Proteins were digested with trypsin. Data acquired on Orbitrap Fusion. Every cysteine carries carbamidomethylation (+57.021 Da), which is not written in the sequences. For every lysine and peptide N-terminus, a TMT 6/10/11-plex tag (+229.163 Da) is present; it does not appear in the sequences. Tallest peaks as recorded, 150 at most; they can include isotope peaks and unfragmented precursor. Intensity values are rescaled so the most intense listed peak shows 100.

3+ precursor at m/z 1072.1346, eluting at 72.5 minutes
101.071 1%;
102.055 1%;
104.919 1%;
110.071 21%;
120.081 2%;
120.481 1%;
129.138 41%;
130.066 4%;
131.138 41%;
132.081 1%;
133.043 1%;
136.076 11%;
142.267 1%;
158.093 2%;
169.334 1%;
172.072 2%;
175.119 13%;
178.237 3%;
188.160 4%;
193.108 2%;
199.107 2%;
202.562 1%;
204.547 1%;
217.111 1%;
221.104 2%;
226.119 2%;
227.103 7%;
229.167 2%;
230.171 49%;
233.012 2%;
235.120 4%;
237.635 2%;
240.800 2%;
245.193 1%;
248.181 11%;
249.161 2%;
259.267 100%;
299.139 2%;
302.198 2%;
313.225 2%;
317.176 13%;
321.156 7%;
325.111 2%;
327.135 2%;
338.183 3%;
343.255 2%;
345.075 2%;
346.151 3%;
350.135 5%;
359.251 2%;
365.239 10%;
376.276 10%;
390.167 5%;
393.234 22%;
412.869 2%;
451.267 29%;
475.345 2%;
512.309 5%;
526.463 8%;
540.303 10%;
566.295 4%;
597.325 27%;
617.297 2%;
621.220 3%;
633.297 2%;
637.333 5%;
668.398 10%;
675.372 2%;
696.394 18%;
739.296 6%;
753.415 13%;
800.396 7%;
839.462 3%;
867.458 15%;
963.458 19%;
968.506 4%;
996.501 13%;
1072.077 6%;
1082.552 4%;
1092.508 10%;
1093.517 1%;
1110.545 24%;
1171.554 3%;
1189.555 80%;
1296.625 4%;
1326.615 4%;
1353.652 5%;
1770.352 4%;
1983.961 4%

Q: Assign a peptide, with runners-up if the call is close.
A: YFGVGNENWGCGGNM[+15.9949]HPEYYADLYR 0.99

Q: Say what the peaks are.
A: Imm-E 102.055; Imm-H 110.071; Imm-F 120.081; reporter ion 129.138; reporter ion 131.138; Imm-C(cam) 133.043; Imm-Y 136.076; y1-NH3 158.093; internal-GN 172.072; y1 175.119; internal-PE-CO 199.107; internal-PE 227.103; intact tag 230.171; internal-HP 235.120; internal-YY-CO 299.139; y2-NH3 321.156; internal-YY 327.135; y2 338.183; internal-YAD 350.135; a1 365.239; internal-PEY 390.167; b1 393.234; y3 451.267; a2 512.309; b2 540.303; y4 566.295; b3 597.325; y5 637.333; a4 668.398; b4 696.394; internal-PEYYAD 739.296; b5 753.415; y6 800.396; a6 839.462; b6 867.458; y7 963.458; a7 968.506; b7 996.501; a8 1082.552; y8 1092.508; y8 13C 1093.517; b8 1110.545; y9-H2O 1171.554; y9 1189.555; b9 1296.625; y10 1326.615; b10 1353.652

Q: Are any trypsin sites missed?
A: Missed cleavages: none.

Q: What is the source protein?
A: Intracellular exo-alpha-L-arabinofuranosidase 2 (abf2, P94552), residues 166 to 190.

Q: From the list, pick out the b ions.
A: b1, b2, b3, b4, b5, b6, b7, b8, b9 and b10.